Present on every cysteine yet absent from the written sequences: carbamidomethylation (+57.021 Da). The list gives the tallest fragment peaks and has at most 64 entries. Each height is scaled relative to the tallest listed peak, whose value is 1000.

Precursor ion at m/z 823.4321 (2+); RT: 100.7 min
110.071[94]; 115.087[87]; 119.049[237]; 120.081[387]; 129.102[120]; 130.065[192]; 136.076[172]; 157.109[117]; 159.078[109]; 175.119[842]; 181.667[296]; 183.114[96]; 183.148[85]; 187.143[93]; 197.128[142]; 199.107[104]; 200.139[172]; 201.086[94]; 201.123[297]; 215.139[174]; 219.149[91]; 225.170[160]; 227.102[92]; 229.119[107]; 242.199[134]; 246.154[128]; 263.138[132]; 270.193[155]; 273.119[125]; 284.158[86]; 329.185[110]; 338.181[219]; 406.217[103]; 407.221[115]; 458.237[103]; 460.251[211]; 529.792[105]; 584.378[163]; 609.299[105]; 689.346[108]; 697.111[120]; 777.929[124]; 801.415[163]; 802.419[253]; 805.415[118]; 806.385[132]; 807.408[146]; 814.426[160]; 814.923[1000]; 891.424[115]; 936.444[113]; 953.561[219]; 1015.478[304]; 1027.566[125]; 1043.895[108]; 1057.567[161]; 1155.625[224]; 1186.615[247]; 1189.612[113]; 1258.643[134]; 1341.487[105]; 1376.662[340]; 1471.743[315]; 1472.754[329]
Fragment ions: y1 (175.12), y4 (460.25), y7 (807.41), y8 (936.44), y12 (1376.66), b2 (270.19), b9 (1057.57), b10 (1186.62), b13 (1471.74), y1-H2O (157.11), y2-NH3 (273.12), a2 (242.20), precursor-H2O²⁺ (814.43), precursor-NH3²⁺ (814.92), int(TL-CO) (187.14), int(TL-H2O) (197.13), int(PT) (199.11), int(AE) (201.09), int(TL) (215.14), imm. F (120.08), b13 iso1 (1472.75)
Candidates, best first:
* RIPTLEEFAEAVDR (90%)
PTMs: none; Molecular formula: C72H116N20O24; Monoisotopic mass: 1644.8471 Da; Share of listed intensity explained: 46%; Bonds covered: 6 of 13; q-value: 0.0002; From protein: Conserved protein (Rv0580c, O53777); Protein's organism: Mycobacterium tuberculosis; Neutral mass: 1644.850 Da

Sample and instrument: Sample source (organism): Mycobacterium tuberculosis H37Rv. Digest: trypsin. Note that the instrument was Orbitrap Eclipse.